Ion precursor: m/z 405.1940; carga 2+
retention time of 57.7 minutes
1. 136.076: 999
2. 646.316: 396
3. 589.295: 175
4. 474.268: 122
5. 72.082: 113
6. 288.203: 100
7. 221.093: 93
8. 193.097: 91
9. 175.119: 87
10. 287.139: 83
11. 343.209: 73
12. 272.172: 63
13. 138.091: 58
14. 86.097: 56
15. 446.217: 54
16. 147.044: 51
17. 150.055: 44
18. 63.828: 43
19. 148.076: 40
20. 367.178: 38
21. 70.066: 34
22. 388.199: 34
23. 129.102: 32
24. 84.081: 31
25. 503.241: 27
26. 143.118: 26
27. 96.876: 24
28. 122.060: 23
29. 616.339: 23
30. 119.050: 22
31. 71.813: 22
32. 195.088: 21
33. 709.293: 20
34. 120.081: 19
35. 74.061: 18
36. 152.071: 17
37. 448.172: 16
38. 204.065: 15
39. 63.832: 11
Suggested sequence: YGN[+0.9840]GEIR - 99%
PTMs: deamidation on N3
Elemental formula: C34H52N10O13
Precursor mass error: +2.4 ppm
Bonds covered: 5 of 6
Order not fixed by the main ion series: G4-E5
Fragment annotation:
m/z 136.076: imm. Y
m/z 646.316: y6
m/z 589.295: y5
m/z 474.268: y4
m/z 288.203: y2
m/z 221.093: b2
m/z 193.097: a2
m/z 175.119: y1
m/z 86.097: imm. L/I

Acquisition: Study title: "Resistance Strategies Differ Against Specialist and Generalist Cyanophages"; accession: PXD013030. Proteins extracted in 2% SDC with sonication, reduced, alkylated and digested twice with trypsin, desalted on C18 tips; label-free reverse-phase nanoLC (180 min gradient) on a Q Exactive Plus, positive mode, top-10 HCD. Sample conditions: organism: Synechococcus; treatment: cyanophage infection. The protease here was trypsin. Fragment ions were generated by HCD.